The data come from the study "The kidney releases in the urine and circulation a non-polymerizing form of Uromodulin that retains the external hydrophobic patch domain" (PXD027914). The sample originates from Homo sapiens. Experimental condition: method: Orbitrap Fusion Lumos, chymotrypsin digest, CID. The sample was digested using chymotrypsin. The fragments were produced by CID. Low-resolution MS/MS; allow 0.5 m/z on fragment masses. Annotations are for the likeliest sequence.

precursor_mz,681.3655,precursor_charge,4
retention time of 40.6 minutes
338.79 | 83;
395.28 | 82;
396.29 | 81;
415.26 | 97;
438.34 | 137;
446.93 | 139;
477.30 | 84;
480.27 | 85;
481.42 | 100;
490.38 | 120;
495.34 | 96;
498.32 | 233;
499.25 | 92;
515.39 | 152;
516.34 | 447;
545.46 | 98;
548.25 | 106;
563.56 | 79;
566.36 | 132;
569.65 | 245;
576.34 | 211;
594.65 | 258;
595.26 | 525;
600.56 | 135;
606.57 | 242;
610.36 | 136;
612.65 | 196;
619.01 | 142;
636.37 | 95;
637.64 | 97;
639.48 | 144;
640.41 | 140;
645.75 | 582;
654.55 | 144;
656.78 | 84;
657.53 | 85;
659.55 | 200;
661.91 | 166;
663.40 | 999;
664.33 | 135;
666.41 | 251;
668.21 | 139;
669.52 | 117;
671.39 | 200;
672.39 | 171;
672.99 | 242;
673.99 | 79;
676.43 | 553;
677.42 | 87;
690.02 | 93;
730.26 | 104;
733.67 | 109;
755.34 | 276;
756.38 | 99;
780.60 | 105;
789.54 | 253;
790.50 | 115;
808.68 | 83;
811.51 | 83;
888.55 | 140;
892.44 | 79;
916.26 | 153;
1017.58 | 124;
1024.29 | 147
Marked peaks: y3 +RGY (395.28) | y6 +PAI (676.43) | y8 +VL (888.55) | y9 +E (1017.58) | y12^2 +KAK (672.99) | y15^2 +EAA (808.68) | y17^2 +SQ (916.26) | b7 (755.34) | b8 +H (892.44) | b8^2 (446.93) | b11^2 +SQE (619.01) | b12^2 +A (654.55) | b13^2 +A (690.02) | b19^2 (1024.29) | b18^3 or b12-18^2 (645.75) | y7 or b15^2 (789.54) | y6+i (677.42) | b7+i (756.38)
Candidate sequences:
- AARQNVDHSQEAAKAKEVLPAIRGY, 99%
Modifications: none | Precursor mass error: +0.7 ppm | Explained intensity: 30% | Protein match: Sulfhydryl oxidase 1 (QSOX1, O00391) | Protein positions: 418-442 | Specificity: one end was not made by the enzyme | Stretches of unproven order: A1-D7, S9-Q10, K14-K16, V18-L19, P20-I22, R23-Y25